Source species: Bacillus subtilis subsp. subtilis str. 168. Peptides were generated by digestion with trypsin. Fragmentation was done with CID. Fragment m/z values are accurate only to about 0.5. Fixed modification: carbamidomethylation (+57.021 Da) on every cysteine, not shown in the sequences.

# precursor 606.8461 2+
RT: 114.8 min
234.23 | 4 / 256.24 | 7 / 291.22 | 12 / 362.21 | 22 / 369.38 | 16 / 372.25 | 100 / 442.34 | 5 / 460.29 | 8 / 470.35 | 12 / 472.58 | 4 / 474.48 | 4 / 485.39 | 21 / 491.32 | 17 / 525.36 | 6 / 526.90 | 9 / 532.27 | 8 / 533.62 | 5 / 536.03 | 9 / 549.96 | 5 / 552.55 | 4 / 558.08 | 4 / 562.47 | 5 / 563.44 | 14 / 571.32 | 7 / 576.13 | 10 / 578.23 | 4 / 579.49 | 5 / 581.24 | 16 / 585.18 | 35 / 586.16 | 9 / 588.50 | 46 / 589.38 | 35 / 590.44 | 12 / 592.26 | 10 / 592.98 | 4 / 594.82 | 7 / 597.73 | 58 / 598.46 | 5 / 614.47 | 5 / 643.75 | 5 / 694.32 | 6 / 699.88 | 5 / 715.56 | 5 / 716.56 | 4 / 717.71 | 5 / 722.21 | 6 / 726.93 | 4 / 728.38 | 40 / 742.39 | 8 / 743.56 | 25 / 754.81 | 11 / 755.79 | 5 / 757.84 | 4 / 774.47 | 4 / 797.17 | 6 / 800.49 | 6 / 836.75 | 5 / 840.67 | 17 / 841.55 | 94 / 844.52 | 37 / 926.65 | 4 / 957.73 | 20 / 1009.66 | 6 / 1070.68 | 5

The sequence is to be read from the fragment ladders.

Precursor neutral mass is 1211.678 Da (m/z 606.8461, charge state 2+).

Reading from the C-terminal end, the y series starts at water plus a proton (19.018):
y 372.25: +353.23 = an unresolved gap
y 485.39: +113.14 = L/I
y 614.47: +129.08 = E
y 743.56: +129.09 = E
y 844.52: +100.96 = T
y 957.73: +113.21 = L/I
y 1070.68: +112.95 = L/I
Spacing between the final y ion and MH+: 142.00 = tentatively A + A

b series | from N-terminus | start H+ (1.007):
b2 256.24: +255.23 = perhaps R + V (order unknown)
b3 369.38: +113.14 = L/I
b4 470.35: +100.97 = T
b6 728.38: +258.03 = tentatively E + E
b7 841.55: +113.17 = L/I
b9 1009.66: +168.11 = perhaps A + P (order unknown)
End of the b ladder to MH+ - H2O: 185.01 = perhaps A + N, or G + K/Q (order unknown)

Together the steps give (142.00 Da)LLTEEL(168.11 Da)(185.01 Da), with each open stretch written as its mass. Read L as L or I.

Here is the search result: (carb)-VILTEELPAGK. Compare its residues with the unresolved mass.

Gap 142.00 -> (carb)-V (142.074)
Gap 168.11 -> PA (168.090)
Gap 185.01 -> GK (185.116)
Total: 1211.676 Da calculated, 1211.678 Da from the precursor.

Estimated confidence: high
Fragment assignments: 372.25 = y4 | 841.55 = b7 | 597.73 = parent-H2O^2 | 728.38 = b6 | 844.52 = y8 | 743.56 = y7 | 485.39 = y5 | 957.73 = y9 | 369.38 = b3 | 470.35 = b4 | 536.03 = y10^2 | 526.90 = y10-H2O^2 | 256.24 = b2 | 1009.66 = b9 | 1070.68 = y10 | 442.34 = a4 | 614.47 = y6